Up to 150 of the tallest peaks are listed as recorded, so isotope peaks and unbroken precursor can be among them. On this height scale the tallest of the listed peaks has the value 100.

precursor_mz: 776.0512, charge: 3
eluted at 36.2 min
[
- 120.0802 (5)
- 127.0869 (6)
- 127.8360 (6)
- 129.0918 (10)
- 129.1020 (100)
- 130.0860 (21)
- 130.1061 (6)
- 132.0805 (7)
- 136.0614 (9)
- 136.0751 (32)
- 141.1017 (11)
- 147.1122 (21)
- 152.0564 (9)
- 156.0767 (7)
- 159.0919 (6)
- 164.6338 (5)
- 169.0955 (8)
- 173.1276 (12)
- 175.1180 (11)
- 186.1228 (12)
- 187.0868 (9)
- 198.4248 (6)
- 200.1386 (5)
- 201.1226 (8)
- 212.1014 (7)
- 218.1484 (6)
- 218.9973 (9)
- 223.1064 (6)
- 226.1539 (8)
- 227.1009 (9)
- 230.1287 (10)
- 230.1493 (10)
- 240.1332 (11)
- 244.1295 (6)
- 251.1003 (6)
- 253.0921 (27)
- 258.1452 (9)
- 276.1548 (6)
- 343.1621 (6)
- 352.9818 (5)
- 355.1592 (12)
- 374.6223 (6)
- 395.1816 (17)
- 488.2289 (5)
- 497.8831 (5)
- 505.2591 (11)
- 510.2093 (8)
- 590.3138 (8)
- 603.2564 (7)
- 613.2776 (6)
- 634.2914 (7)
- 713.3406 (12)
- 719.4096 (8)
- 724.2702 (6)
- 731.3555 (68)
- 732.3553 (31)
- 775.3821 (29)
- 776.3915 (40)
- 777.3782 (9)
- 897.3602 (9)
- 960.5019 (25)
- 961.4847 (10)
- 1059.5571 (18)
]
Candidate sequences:
* AWHDTEGKNDIVTKPEQTEK (0.90)
Chemical formula: C100H156N28O36 | Monoisotopic mass: 2325.1237 Da | Share of listed intensity explained: 49% | Bond coverage: 8 of 19 | Neutral mass: 2325.132 Da
Fragment matches: 129.10 = y_1-H2O | 130.09 = y_1-NH3 | 130.11 = y_1-H2O isotope | 147.11 = y_1 | 159.09 = W immonium | 230.13 = a_2 | 244.13 = y_4-H2O++ | 258.15 = y_2-H2O | 276.15 = y_2 | 343.16 = internal NDI | 355.16 = internal PEQ | 395.18 = b_3 | 488.23 = y_4-NH3 | 505.26 = y_4 | 510.21 = b_4 | 634.29 = b_11++ | 713.34 = y_6-H2O | 731.36 = y_6 | 732.36 = y_6 isotope | 960.50 = y_8 | 1059.56 = y_9

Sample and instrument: Sample conditions: material: conidial surface peptides (trypsin shaving); medium: potato dextrose agar. Proteolytic enzyme: trypsin. For these measurements the instrument was Q Exactive HF.